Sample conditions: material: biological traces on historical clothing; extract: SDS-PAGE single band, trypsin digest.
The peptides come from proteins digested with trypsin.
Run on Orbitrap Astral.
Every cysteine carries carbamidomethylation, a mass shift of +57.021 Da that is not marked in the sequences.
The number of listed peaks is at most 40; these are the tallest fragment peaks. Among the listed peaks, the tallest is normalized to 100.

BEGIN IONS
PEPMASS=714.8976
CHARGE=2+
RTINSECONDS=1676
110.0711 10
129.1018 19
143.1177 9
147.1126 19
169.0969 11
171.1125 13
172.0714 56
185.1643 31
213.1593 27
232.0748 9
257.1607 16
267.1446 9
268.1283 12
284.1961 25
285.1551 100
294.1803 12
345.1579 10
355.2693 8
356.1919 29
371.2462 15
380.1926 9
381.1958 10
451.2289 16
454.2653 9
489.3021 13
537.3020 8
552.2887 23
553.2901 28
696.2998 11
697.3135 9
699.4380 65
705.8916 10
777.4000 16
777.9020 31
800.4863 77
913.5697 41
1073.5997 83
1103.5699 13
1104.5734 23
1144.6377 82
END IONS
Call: NGLACITPLSGVVK
Reliability: 99%
Modified residues: only the fixed ones | Intensity explained: 68% | Backbone bonds with an ion: 8 of 13
Peak identities:
147.11,y1
489.30,y5
699.44,y7
800.49,y8
913.57,y9
1073.60,y10
537.30,y10++
1144.64,y11
172.07,b2
285.16,b3
356.19,b4
129.10,y1-H2O
267.14,b3-H2O
268.13,b3-NH3
257.16,a3
705.89,precursor-H2O++
143.12,internal-GL-CO
171.11,internal-GL
232.07,internal-AC
345.16,internal-LAC
454.27,internal-PLSGV